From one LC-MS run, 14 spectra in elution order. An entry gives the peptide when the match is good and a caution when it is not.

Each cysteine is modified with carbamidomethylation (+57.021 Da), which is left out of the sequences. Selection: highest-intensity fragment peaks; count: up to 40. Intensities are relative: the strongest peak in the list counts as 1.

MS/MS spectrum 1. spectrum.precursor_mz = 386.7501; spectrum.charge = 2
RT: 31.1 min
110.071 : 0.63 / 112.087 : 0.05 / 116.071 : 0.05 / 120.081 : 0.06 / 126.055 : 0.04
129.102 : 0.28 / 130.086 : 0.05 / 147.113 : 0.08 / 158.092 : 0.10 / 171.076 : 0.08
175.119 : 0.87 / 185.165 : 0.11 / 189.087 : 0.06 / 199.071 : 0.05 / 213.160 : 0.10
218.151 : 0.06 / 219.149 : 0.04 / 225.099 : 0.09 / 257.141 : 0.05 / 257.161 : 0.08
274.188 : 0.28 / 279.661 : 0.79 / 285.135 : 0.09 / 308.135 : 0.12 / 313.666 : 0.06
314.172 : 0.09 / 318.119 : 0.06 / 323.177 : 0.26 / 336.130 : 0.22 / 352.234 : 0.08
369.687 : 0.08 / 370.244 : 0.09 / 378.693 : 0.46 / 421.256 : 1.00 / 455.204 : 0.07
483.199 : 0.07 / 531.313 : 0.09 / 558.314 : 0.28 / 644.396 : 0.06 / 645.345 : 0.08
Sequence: KIIAEAK [low]; or KLAAIEK [very low]
Annotated peaks, assuming the first: y1-H2O at 129.102, y1-NH3 at 130.086, y1 at 147.113, y2 at 218.151, y5 at 531.313, y6 at 644.396

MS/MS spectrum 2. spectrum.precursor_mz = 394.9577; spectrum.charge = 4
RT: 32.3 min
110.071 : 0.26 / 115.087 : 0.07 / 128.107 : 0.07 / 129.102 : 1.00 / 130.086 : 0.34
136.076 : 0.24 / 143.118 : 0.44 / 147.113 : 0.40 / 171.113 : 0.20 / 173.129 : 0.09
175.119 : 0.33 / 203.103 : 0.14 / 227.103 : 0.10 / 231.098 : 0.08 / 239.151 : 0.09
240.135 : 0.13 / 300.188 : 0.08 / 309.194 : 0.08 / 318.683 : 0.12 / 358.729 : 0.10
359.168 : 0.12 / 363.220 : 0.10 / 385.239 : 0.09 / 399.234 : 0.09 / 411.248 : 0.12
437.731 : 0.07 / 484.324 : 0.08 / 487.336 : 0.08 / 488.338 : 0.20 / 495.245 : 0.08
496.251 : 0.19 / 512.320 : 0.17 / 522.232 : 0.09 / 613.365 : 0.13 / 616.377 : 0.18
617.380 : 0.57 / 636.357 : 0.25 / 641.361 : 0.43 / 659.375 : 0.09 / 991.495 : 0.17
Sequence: VTEQKPEEPQHVR [medium]
Annotated peaks: imm H at 110.071, a2 at 173.129, y1 at 175.119, y5²⁺ at 318.683, y3 at 411.248, y8²⁺ at 496.251, y5 at 636.357, y8 at 991.495

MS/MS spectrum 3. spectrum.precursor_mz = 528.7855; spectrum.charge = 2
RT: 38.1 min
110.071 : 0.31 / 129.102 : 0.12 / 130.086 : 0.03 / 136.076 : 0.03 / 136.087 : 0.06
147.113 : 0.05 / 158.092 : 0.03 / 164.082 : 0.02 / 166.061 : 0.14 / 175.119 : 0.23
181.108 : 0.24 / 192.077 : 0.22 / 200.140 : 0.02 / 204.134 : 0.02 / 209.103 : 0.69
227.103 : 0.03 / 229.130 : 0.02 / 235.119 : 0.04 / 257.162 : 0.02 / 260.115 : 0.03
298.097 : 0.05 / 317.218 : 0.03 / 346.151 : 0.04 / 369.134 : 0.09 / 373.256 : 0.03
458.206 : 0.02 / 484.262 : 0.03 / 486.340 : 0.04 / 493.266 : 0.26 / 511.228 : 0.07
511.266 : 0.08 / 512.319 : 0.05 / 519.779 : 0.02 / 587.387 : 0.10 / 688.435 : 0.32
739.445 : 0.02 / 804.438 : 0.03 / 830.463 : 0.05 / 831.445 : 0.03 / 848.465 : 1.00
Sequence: AHCTTIVVR [high]
Annotated peaks: imm H at 110.071, y1-NH3 at 158.092, y1 at 175.119, a2 at 181.108, b2 at 209.103, y2-NH3 at 257.162, int. HC at 298.097, b3 at 369.134, y3 at 373.256, y8-H2O²⁺ at 484.262, y4 at 486.340, y8²⁺ at 493.266, precursor-H2O²⁺ at 519.779, y5 at 587.387, y6 at 688.435, y7-H2O at 830.463, y7-NH3 at 831.445, y7 at 848.465

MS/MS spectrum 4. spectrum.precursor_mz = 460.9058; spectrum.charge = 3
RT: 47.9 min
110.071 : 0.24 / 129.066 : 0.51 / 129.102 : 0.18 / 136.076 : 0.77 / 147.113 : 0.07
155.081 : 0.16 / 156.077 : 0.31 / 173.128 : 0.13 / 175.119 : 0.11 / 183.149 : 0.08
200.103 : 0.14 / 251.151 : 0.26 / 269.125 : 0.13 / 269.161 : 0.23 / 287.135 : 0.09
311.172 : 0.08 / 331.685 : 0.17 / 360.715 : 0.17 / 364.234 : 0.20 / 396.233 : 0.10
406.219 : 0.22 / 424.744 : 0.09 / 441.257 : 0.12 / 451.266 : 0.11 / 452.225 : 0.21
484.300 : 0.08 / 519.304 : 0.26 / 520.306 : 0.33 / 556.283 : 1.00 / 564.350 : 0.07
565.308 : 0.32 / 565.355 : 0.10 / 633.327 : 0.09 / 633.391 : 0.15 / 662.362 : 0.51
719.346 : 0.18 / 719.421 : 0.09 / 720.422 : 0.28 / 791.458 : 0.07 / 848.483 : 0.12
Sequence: RVNADYPLNYR [high]
Annotated peaks: imm Y at 136.076, y1 at 175.119, y5²⁺ at 331.685, b4 at 441.257, y3 at 452.225, b5 at 556.283, y4 at 565.308, y5 at 662.362, b6 at 719.346

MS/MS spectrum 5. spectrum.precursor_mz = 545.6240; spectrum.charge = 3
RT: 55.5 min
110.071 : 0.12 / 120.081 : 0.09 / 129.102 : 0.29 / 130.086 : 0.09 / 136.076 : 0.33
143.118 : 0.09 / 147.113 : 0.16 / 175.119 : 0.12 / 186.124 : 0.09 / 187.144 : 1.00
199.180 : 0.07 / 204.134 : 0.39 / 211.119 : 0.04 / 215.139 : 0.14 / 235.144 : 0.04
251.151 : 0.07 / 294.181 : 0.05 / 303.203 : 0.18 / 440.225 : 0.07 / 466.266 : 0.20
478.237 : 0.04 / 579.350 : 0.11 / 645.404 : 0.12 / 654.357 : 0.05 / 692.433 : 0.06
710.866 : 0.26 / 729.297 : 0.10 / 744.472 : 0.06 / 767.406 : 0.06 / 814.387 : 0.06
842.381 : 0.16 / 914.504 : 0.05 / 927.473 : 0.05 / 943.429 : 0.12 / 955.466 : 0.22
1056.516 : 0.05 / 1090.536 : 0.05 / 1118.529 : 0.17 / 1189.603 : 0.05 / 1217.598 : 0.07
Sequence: TLARPDCELIYVGK [high]
Annotated peaks: y1-H2O at 129.102, y1-NH3 at 130.086, imm Y at 136.076, y1 at 147.113, y2-H2O at 186.124, a2 at 187.144, y2 at 204.134, b2 at 215.139, y3 at 303.203, int. ARPD at 440.225, y4 at 466.266, y5 at 579.350, b6 at 654.357, y6 at 692.433, y12²⁺ at 710.866, y13²⁺ at 767.406, b7 at 814.387, b8 at 943.429, b9 at 1056.516

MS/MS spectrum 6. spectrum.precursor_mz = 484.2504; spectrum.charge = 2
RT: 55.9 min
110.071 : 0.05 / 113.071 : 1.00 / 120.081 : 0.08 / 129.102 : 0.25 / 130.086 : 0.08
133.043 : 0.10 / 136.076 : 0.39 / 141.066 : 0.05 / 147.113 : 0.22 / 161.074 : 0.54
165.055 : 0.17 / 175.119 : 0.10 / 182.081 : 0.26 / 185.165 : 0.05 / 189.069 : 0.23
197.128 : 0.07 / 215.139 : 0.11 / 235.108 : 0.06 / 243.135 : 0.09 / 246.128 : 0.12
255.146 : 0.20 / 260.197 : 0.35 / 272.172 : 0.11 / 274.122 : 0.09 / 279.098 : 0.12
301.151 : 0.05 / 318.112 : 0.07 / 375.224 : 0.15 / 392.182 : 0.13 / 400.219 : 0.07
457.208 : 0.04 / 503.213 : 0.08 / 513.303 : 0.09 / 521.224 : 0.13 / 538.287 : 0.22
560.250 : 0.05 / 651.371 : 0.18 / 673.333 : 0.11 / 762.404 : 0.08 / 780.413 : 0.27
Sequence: GKDVICIY [fairly high]
Annotated peaks: imm C(cam) at 133.043, imm Y at 136.076, y1 at 182.081, b3 at 301.151, b4 at 400.219, b5 at 513.303, b6 at 673.333

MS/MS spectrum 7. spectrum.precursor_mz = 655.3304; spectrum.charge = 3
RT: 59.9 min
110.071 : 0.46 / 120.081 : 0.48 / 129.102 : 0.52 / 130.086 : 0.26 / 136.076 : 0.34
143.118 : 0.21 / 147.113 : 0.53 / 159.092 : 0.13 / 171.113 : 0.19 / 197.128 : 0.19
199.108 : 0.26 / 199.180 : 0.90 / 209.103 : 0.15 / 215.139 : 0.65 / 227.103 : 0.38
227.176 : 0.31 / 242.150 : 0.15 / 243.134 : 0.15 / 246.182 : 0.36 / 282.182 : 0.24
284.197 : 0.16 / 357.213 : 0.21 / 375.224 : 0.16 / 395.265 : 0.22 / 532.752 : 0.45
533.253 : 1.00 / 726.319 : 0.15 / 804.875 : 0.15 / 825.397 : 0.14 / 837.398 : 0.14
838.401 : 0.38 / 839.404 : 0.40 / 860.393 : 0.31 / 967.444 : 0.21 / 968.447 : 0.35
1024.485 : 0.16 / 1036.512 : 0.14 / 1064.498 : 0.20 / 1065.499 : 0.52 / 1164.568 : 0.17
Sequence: ILQGSYHQDWNFVEVK isolated at M+1 [fairly high]
Annotated peaks: imm H at 110.071, imm F at 120.081, y1-H2O at 129.102, y1-NH3 at 130.086, imm Y at 136.076, y1 at 147.113, imm W at 159.092, a2 at 199.180, b2 at 227.176, int. LQ at 242.150, y2 at 246.182, y3-H2O at 357.213, y3 at 375.224, y13²⁺ at 804.875, y14-NH3²⁺ at 860.393, b9-H2O at 1024.485, y8 at 1036.512, y9 at 1164.568

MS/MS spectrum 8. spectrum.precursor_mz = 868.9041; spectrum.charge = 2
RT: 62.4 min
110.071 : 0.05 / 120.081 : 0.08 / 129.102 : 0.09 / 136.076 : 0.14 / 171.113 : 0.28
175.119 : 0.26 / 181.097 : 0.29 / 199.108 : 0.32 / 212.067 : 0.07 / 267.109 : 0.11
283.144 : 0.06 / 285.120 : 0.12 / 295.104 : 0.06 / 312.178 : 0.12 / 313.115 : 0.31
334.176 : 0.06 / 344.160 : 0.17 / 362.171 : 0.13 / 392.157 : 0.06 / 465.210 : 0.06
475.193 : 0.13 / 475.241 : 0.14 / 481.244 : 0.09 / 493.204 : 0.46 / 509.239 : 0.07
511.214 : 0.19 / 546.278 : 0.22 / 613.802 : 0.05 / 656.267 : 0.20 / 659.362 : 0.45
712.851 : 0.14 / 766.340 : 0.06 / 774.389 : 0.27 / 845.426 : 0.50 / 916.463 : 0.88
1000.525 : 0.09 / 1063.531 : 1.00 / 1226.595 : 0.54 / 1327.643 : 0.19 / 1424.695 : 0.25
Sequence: GN(-17.03)GTPTYFAADIAYHR [medium]
Annotated peaks: imm H at 110.071, imm F at 120.081, imm Y at 136.076, int. TP-CO at 171.113, y1 at 175.119, int. TP-H2O at 181.097, int. TP at 199.108, b3 at 212.067, a4 at 285.120, b4-H2O at 295.104, y2 at 312.178, b4 at 313.115, int. PTY-H2O at 344.160, int. PTY at 362.171, b5-H2O at 392.157, y3 at 475.241, b6-H2O at 493.204, int. PTYF at 509.239, b6 at 511.214, y4 at 546.278, y10²⁺ at 613.802, b7-H2O at 656.267, y5 at 659.362, y12²⁺ at 712.851, y6 at 774.389, y7 at 845.426, y8 at 916.463, y9 at 1063.531, y10 at 1226.595, y11 at 1327.643, y12 at 1424.695

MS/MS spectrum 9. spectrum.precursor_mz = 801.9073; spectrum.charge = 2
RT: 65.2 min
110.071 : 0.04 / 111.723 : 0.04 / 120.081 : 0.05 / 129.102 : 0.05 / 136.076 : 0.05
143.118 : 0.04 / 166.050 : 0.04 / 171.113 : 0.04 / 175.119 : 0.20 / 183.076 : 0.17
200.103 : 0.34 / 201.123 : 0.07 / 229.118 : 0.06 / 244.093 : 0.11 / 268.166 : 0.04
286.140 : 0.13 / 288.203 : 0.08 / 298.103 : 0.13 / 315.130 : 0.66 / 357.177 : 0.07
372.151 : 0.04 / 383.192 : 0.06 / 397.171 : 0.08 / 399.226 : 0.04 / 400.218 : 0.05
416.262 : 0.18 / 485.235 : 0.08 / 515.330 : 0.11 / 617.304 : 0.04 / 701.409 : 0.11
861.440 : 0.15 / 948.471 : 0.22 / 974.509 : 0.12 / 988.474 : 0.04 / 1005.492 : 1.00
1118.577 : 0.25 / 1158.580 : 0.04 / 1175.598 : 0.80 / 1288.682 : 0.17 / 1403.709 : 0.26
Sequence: AQDLGLGSCWVQIR [high]
Annotated peaks: int. LG-CO at 143.118, int. LG at 171.113, y1 at 175.119, b2-NH3 at 183.076, b2 at 200.103, int. DL-CO at 201.123, int. DL at 229.118, int. QD at 244.093, int. DLG at 286.140, y2 at 288.203, b3-NH3 at 298.103, b3 at 315.130, int. QDL at 357.177, int. DLGL at 399.226, y3 at 416.262, b5 at 485.235, y4 at 515.330, y5 at 701.409, y6 at 861.440, y7 at 948.471, y8-NH3 at 988.474, y8 at 1005.492, y9 at 1118.577, y10-NH3 at 1158.580, y10 at 1175.598, y11 at 1288.682, y12 at 1403.709

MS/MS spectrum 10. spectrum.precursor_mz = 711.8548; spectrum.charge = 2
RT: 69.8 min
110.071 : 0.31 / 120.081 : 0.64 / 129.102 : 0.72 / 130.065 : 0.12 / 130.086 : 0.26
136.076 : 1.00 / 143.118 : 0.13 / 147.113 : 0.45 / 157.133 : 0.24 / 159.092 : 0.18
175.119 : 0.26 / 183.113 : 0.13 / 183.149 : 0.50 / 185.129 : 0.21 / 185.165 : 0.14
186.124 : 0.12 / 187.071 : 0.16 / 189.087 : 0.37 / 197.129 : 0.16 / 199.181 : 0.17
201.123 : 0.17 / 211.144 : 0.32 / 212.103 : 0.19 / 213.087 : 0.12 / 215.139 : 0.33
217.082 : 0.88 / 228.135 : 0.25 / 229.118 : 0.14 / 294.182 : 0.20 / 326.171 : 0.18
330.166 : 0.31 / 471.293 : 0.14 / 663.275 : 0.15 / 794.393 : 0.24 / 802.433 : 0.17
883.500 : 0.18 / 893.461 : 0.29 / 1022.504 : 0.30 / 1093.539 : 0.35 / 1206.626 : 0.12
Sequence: SELAEVEEEIFK [high]
Annotated peaks: imm F at 120.081, y1-H2O at 129.102, y1-NH3 at 130.086, y1 at 147.113, a2 at 189.087, b2 at 217.082, y2 at 294.182, b3 at 330.166, y6 at 794.393, y7 at 893.461, y8 at 1022.504, y9 at 1093.539, y10 at 1206.626

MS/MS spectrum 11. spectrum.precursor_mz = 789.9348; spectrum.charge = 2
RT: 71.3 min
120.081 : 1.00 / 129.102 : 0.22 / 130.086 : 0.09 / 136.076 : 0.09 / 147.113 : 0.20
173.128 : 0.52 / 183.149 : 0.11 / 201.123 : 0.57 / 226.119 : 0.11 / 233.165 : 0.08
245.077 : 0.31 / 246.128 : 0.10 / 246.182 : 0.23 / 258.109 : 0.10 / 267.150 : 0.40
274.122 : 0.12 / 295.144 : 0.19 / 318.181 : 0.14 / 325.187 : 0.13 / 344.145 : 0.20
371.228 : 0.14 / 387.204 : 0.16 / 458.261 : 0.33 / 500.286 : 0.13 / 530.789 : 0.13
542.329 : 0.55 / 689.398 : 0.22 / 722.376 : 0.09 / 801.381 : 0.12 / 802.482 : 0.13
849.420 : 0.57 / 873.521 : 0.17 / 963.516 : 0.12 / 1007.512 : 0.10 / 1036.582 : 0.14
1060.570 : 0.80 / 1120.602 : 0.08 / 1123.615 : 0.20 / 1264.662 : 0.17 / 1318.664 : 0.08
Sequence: LFGVSIIPPGGSIGQH [very low]
Annotated peaks: imm F at 120.081, a2 at 233.165, b3 at 318.181, y9 at 849.420

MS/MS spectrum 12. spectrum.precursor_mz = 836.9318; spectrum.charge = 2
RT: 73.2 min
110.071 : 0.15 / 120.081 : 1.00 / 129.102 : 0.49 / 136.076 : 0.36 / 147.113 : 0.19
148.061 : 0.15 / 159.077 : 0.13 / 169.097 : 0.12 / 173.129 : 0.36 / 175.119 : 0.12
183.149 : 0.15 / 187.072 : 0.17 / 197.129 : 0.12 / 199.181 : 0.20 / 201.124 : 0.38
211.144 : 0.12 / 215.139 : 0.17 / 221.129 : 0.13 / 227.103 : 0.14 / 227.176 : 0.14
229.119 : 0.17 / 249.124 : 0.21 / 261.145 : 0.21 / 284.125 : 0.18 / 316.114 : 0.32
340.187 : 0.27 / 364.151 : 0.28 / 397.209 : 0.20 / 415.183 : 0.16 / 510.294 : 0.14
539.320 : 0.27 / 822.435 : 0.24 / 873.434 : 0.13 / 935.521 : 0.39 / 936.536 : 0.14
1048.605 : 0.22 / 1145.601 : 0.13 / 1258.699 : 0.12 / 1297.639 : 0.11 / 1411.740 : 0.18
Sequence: DAEVIEAADRLNLIM [medium]
Annotated peaks: a2 at 159.077, b2 at 187.072, b3 at 316.114, b4 at 415.183, y10 at 1145.601, b12 at 1297.639

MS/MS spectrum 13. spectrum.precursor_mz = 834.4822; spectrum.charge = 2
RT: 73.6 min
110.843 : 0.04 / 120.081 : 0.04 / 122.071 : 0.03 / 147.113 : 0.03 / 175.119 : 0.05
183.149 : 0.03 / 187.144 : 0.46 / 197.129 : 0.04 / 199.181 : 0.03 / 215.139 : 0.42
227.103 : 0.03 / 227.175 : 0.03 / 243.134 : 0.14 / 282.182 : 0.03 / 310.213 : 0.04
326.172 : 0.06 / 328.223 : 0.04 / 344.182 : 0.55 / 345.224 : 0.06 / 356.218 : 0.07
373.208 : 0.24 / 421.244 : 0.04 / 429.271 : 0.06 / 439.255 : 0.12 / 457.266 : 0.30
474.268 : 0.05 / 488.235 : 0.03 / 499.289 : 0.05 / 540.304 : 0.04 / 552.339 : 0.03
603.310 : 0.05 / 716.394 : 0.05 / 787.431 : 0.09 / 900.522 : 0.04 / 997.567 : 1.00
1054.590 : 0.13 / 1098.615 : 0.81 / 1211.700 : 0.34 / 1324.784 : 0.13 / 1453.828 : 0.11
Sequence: TIELITPIAIEEGLR [high]
Annotated peaks: y1 at 175.119, a2 at 187.144, b2-H2O at 197.129, int. LI-CO at 199.181, b2 at 215.139, int. LI at 227.175, int. IE at 243.134, int. PIA at 282.182, int. LIT-H2O at 310.213, b3-H2O at 326.172, int. LIT at 328.223, b3 at 344.182, y3 at 345.224, int. IEL at 356.218, a4 at 429.271, b4-H2O at 439.255, b4 at 457.266, y4 at 474.268, y9²⁺ at 499.289, b5-H2O at 552.339, y5 at 603.310, y6 at 716.394, y7 at 787.431, y8 at 900.522, y9 at 997.567, y10 at 1098.615, y11 at 1211.700, y12 at 1324.784, y13 at 1453.828

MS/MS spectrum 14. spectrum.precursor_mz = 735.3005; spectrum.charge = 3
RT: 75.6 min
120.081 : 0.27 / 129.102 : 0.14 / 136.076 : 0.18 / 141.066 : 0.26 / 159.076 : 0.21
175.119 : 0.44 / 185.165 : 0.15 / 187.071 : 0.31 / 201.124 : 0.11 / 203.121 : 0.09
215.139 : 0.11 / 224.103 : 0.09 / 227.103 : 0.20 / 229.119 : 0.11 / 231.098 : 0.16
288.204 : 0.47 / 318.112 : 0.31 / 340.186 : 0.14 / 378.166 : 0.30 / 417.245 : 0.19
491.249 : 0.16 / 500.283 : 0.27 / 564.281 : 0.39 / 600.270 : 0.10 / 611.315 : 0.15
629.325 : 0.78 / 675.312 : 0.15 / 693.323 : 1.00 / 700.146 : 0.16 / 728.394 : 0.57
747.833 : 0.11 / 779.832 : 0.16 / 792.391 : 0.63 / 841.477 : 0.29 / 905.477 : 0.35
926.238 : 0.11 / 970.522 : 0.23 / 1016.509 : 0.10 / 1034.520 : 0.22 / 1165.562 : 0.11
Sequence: ADMVDDPELMELVEM(+15.99)EIR + an iron(III) ion in place of three protons (+52.911 Da) (site open) [fairly high]
Annotated peaks: a2 at 159.076, y1 at 175.119, b2 at 187.071, int. VE-CO at 201.124, int. PE at 227.103, int. VE at 229.119, y2 at 288.204, b3 at 318.112, int. PEL at 340.186, y3 at 417.245, y4-CH4SO at 500.283, y4 at 564.281, int. PELME at 600.270, y5-CH4SO at 629.325, y5-H2O at 675.312, y5 at 693.323, b6 at 700.146, y6-CH4SO at 728.394, y6 at 792.391, y7-CH4SO at 841.477, y7 at 905.477, b8 at 926.238, y8-CH4SO at 970.522, y8-H2O at 1016.509, y8 at 1034.520, y9 at 1165.562

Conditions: The proteins were cleaved with trypsin. Instrument and fragmentation method: Orbitrap Exploris 480, HCD.